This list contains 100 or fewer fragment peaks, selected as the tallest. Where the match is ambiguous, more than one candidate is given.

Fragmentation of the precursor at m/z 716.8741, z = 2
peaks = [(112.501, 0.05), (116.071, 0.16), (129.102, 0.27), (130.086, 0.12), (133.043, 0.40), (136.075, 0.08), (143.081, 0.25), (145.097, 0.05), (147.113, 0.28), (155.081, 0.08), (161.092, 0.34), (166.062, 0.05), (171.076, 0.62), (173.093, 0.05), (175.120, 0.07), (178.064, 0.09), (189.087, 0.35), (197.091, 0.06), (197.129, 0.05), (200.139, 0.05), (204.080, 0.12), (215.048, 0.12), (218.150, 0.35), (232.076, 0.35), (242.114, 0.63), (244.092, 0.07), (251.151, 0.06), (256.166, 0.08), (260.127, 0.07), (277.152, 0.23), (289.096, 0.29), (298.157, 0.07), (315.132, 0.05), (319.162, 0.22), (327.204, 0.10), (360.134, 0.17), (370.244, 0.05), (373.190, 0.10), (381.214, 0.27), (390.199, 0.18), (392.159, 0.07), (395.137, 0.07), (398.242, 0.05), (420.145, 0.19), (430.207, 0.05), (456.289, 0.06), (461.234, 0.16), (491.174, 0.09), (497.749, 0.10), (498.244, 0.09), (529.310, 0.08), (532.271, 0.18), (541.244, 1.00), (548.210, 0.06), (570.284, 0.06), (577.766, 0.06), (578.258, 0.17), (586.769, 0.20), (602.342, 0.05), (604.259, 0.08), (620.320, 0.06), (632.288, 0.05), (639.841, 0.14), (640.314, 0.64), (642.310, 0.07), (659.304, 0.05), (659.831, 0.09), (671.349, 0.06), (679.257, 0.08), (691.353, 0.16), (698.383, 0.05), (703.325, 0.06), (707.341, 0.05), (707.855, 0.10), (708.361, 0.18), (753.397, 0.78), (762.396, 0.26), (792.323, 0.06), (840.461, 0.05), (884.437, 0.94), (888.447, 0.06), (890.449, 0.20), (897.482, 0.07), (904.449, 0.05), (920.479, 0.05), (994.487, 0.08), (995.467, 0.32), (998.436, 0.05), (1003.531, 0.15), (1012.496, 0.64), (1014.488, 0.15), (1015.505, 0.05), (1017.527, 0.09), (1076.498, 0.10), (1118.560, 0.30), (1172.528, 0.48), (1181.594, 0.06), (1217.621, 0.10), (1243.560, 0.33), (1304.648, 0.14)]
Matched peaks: 133.043 imm C(cam) | 175.120 y1 | 298.157 b2-NH3 | 373.190 y7-NH3^2 | 430.207 b3 | 620.320 y5 | 671.349 b5 | 691.353 y6 | 708.361 precursor-NH3^2 | 762.396 y7 | 890.449 y8 | 1003.531 y9 | 1118.560 y10 | 1304.648 y11
Putative peptide: KWDLQAASVVC(+57.02)R
Reliability: high, 90%
Mods: carbamidomethylation on C11
Calculated monoisotopic mass: 1431.7293 Da
Precursor error: +3.1 ppm
Matched intensity: 13%
Backbone bonds with an ion: 8 of 11
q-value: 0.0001
Taxon: Mus musculus
Observed mass: 1431.734 Da
Residues the ladder does not order: S8-C11
Apparently also in the isolation window: STAC(+57.02)QMLVC(+57.02)YAK/2 at m/z 716.33, with 147.113 y1 | 189.087 b2 | 218.150 y2 | 381.214 y3 | 541.244 y4 | 548.210 b5 | 640.314 y5 | 679.257 b6 | 753.397 y6 | 884.437 y7 | 1012.496 y8 | 1172.528 y9 | 1243.560 y10

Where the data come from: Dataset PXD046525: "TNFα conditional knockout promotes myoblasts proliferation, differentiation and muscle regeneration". Sample species: Mus musculus. Cleavage enzyme: trypsin. Acquisition details: instrument Orbitrap Exploris 480, fragmentation HCD.